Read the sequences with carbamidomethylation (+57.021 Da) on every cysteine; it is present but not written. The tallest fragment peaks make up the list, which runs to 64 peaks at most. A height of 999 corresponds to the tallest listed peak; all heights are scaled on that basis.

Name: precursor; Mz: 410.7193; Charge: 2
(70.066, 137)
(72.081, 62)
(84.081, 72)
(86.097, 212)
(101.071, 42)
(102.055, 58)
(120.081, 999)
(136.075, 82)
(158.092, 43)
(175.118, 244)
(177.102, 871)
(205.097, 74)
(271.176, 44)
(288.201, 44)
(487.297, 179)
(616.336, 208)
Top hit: GFEAQLR
Reliability: 0.99
PTMs: none
Formula: C36H57N11O11
Mass error: +0.2 ppm
Explained intensity: 90%
Measured neutral mass: 819.424 Da
Peak annotations: 86.097 = Imm-L/I, 101.071 = Imm-Q, 102.055 = Imm-E, 120.081 = Imm-F, 158.092 = y1-NH3, 175.118 = y1, 177.102 = a2, 205.097 = b2, 271.176 = y2-NH3, 288.201 = y2, 487.297 = y4, 616.336 = y5

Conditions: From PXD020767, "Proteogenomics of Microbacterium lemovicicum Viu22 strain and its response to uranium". Source organism: Microbacterium sp. LEw-1055. Sample details: strain: Viu22. Proteolytic enzyme: trypsin. What were the spectra measured on? Q Exactive HF.